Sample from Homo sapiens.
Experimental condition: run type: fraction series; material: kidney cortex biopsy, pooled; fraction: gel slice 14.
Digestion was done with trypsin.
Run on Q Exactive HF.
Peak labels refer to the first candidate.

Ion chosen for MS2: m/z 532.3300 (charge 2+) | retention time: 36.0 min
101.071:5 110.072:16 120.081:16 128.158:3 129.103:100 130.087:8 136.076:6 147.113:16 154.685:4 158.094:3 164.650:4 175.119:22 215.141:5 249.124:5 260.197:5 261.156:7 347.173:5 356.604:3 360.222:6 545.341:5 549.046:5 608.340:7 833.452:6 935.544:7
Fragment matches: 147.11 [y1]; 261.16 [y2]; 360.22 [y3]; 608.34 [y5]; 935.54 [y8]; 129.10 [y1-H2O]; 130.09 [y1-NH3]; 120.08 [immonium F]
Top candidate: KTLITFVNK, very high
Modified residues: none
Molecular formula: C50H86N12O13
Matched intensity: 62%
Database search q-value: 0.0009
Protein match: Alpha-parvin (PARVA, Q9NVD7)